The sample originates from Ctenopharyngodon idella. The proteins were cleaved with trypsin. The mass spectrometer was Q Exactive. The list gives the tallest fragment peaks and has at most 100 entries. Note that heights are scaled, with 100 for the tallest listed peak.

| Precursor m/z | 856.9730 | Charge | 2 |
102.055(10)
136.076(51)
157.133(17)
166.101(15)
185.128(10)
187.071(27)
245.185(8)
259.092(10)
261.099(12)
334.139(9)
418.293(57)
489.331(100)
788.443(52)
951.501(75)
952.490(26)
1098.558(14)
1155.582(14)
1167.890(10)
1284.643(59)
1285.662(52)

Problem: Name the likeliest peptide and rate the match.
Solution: (itraq8)-LAPSDYFGEIALL [0.99]

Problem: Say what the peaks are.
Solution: b2 at 489.331, b6 at 951.501, b9 at 1284.643, b1 at 418.293, b5 at 788.443, imm. Y at 136.076, int. GE at 187.071, int. IA-CO at 157.133, b8 at 1155.582, b7 at 1098.558, imm. E at 102.055, int. IA at 185.128, int. FGE at 334.139, y2 at 245.185

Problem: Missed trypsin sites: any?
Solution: Count: 0.

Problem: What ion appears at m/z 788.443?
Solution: m/z 788.443 is assigned as b5, that is, the first 5 residues (LAPSD), charge 1+.

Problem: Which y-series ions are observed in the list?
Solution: y2.